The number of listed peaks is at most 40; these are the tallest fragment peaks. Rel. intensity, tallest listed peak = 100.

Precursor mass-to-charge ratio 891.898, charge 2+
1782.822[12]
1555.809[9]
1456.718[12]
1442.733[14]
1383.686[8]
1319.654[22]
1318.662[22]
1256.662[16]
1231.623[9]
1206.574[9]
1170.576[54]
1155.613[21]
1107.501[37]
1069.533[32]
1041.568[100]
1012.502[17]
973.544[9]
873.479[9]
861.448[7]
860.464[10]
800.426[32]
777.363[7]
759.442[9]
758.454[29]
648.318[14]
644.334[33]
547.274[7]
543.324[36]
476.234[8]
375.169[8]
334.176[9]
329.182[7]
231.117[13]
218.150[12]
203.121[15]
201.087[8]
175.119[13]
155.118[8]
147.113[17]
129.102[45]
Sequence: KMDDSVGC[Carbamidomethyl]LETAEEAK
Match probability: 99%
PTMs: carbamidomethylation on C8; Formula: C71H119N19O30S2; Explained intensity: 23%; Cleavages seen: 9 of 15; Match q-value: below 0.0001; Neutral mass: 1781.781 Da; Residues whose order the peaks leave open: K1-D3, D4-S5, G7-L9
Assignments: 147.113 is y(1), 218.150 is y(2), 476.234 is y(4), 547.274 is y(5), 648.318 is y(6), 777.363 is y(7), 1107.501 is y(10), 1206.574 is y(11), 375.169 is b(3), 129.102 is y(1)-H2O, 329.182 is y(3)-H2O

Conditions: The biological source of the sample is Ovis aries. Conditions of this sample: material: primary lymphatic muscle cells (cultured); medium: DMEM high glucose with 10% fetal bovine serum; pooling: cells pooled from three sheep by leg of origin. The protease here was trypsin. Instrument: Q Exactive.